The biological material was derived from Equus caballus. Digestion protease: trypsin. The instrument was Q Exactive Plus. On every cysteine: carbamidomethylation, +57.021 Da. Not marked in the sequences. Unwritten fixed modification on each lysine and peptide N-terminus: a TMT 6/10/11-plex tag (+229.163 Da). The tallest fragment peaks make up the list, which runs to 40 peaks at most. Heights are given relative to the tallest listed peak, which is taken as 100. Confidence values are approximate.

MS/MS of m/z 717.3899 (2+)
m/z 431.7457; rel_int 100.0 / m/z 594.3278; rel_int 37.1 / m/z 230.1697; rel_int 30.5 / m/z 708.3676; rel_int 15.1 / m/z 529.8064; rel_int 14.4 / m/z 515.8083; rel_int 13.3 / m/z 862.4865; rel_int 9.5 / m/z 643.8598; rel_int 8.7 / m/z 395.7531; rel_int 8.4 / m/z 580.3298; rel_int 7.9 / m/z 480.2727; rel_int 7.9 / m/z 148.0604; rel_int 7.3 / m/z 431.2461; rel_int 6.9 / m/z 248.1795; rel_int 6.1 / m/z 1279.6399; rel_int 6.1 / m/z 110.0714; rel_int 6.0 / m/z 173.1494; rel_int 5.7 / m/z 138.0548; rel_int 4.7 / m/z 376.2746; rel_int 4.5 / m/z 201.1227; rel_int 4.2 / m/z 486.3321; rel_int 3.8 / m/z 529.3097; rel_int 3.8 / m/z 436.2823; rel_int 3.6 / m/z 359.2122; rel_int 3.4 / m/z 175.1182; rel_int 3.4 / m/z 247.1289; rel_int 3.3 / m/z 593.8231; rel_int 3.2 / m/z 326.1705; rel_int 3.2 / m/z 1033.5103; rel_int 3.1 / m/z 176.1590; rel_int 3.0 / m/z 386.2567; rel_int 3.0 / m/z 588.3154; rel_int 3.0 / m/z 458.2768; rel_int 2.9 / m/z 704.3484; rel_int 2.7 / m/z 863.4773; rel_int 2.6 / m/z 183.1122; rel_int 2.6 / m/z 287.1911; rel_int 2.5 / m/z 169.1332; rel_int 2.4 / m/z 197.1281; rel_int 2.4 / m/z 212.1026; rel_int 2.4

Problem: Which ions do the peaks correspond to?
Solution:
ion	m/z
y1	148.0604
whole tag	230.1697
y2	247.1289
internal PVE	326.1705
b4(2+)	480.2727
b5(2+)	529.8064
b6(2+)	594.3278
b7(2+)	643.8598
b3	862.4865

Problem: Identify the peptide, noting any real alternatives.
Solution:
- KCDPVEVE (near certain, 98%)

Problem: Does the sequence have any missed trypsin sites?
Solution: 1 left uncut: after K1.